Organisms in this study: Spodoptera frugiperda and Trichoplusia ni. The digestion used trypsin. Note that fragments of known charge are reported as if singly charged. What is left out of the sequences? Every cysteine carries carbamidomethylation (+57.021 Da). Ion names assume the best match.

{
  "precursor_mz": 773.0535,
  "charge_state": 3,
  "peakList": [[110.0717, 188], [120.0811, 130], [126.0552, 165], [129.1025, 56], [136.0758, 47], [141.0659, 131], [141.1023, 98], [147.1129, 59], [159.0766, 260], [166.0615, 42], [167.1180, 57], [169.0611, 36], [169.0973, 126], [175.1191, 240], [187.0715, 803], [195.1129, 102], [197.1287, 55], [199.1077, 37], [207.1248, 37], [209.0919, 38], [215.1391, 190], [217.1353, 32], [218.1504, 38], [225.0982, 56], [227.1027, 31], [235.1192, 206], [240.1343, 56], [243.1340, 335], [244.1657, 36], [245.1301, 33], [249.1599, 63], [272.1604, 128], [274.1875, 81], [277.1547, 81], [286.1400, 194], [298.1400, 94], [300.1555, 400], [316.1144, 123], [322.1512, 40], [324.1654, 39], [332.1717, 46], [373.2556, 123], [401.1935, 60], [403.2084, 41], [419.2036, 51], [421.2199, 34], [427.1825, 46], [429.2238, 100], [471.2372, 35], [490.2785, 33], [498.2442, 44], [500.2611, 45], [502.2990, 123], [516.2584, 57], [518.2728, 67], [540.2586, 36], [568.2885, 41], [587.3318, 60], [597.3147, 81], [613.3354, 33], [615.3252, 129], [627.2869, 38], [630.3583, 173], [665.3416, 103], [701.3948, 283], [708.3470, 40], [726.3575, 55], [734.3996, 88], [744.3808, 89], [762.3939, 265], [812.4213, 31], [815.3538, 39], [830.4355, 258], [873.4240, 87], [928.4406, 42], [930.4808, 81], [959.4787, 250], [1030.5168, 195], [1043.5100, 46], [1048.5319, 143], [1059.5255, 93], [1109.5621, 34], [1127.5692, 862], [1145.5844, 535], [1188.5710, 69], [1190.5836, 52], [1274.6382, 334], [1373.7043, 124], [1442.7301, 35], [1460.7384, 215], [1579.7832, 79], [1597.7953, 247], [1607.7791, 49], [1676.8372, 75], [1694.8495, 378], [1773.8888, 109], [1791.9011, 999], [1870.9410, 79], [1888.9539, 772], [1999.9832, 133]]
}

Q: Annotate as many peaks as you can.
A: 1791.9011 = y16; 1127.5692 = y10; 187.0715 = b2; 1888.9539 = y17; 300.1555 = b3; 1694.8495 = y15; 243.1340 = int. EI; 1274.6382 = y11; 701.3948 = y6; 159.0766 = a2; 830.4355 = y7; 959.4787 = y8; 1597.7953 = y14; 175.1191 = y1; 1460.7384 = y13; 235.1192 = int. PH; 1030.5168 = y9; 215.1391 = int. EI-CO; 110.0717 = imm. H; 630.3583 = y5; 1999.9832 = y18-H2O; 120.0811 = imm. F; 615.3252 = int. PPPHSV; 272.1604 = a3; 169.0973 = int. PA; 1373.7043 = y12; 502.2990 = y4; 373.2556 = y3; 1773.8888 = y16-H2O; 665.3416 = int. PPHSVF; 195.1129 = int. PP; 429.2238 = int. PPPH; 141.1023 = int. PA-CO; 298.1400 = int. PAE; 274.1875 = y2; 1870.9410 = y17-H2O; 1579.7832 = y14-H2O; 1676.8372 = y15-H2O; 518.2728 = int. PPHSV; 167.1180 = int. PP-CO; 516.2584 = int. PPPHS; 225.0982 = int. HS; 1190.5836 = b11; 419.2036 = int. PPHS; 427.1825 = int. PAEE; 1043.5100 = b10; 332.1717 = int. PPH; 568.2885 = int. PHSVF; 322.1512 = int. PHS; 324.1654 = int. HSV; 209.0919 = int. EP-H2O; 207.1248 = int. PH-CO; 199.1077 = int. EP-CO; 169.0611 = b2-H2O; 1442.7301 = y13-H2O; 471.2372 = y8-H2O²⁺; 1109.5621 = y10-H2O; 421.2199 = int. PHSV; 613.3354 = y5-NH3; 245.1301 = int. FP; 217.1353 = int. FP-CO; 812.4213 = y7-H2O; 227.1027 = int. EP

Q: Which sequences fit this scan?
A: GEIEPPPHSVFPAEEAQEVVR (0.99)

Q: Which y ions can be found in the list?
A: y1, y2, y3, y4, y5, y6, y7, y8, y9, y10, y11, y12, y13, y14, y15, y16 and y17.

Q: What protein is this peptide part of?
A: Uncharacterized protein LOC118265177 (LOC118265177, A0A9R0E6A1, Spodoptera frugiperda), residues 343 to 363; the same sequence is also encoded elsewhere (other genes: 1).